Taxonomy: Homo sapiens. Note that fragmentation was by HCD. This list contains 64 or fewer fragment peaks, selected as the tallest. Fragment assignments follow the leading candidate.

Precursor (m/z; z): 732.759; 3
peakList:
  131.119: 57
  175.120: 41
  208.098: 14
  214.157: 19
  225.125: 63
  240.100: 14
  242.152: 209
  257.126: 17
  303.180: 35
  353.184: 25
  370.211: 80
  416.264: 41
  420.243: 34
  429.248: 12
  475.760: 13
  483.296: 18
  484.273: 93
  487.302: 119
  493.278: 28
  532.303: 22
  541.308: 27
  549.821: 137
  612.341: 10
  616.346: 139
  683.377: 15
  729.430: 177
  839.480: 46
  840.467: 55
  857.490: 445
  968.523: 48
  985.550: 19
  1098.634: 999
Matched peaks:
175.12 y1 +R
303.18 y2 +Q
416.26 y3 +L
487.30 y4 +A
616.35 y5 +E
729.43 y6 +L
857.49 y7 +Q
429.25 y7++
985.55 y8 +Q
493.28 y8++
1098.63 b8
549.82 b8++
839.48 y7-H2O
840.47 y7-NH3
420.24 y7-H2O++
968.52 y8-NH3
484.27 y8-H2O++
541.31 b8-NH3++
214.16 internal LQ-CO
242.15 internal LQ
257.13 internal QQ
370.21 internal IQQ
483.30 internal IQQL
Interpretation: (+43.01)-RTRPLQFRIQQLEALQR
Confidence: 0.99
Backbone bonds with an ion: 9 of 16
Source protein: Aldehyde dehydrogenase, dimeric NADP-preferring (ALDH3A1, P30838)
Precursor neutral mass: 2195.255 Da
Order not fixed by the main ion series: R1-R8